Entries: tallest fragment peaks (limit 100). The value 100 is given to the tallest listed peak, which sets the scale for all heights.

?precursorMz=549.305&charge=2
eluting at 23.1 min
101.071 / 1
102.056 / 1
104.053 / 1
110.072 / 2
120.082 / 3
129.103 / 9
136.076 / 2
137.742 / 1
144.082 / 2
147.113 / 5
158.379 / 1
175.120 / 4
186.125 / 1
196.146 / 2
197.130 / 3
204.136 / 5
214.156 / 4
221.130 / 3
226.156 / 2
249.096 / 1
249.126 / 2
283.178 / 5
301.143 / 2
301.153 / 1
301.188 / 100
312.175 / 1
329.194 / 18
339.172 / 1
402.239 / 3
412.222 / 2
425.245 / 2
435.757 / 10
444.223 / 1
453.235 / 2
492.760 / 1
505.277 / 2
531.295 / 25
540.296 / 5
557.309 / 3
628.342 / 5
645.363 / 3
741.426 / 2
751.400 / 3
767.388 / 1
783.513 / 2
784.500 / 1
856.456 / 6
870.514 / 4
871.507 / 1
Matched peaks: 101.071 [a1] | 175.120 [y1] | 214.156 [a2] | 329.194 [y3] | 339.172 [b3-H2O] | 444.223 [y4] | 453.235 [b4-NH3] | 540.296 [parent-H2O^2] | 557.309 [y5] | 628.342 [y6] | 741.426 [y7] | 751.400 [b7-H2O] | 856.456 [y8]
Interpretation: QIDLAIDPGR, probability 99%
Modified residues: none
Monoisotopic mass: 1096.5877 Da
Explained intensity: 21%
Backbone bonds with an ion: 7 of 9
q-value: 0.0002
Protein match: Phosphomethylpyrimidine synthase (DEACI_0774, A0A8S0WLQ3)
Protein's organism: Acididesulfobacillus acetoxydans
Neutral mass: 1096.595 Da

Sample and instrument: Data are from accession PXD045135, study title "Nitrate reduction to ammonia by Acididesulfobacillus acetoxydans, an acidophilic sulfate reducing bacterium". This one is from Acididesulfobacillus acetoxydans. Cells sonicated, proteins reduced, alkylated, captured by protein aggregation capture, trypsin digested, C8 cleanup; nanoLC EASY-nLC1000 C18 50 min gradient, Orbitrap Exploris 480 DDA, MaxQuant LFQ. Conditions of this sample: strain: DSM 29876; material: cells; medium: anoxic basal medium with glycerol and yeast extract; time: mid-exponential phase; treatment: nitrate as electron acceptor (20 mM nitrate). Protein cleavage by trypsin. The instrument in this experiment was Orbitrap Exploris 480; ions were fragmented by HCD.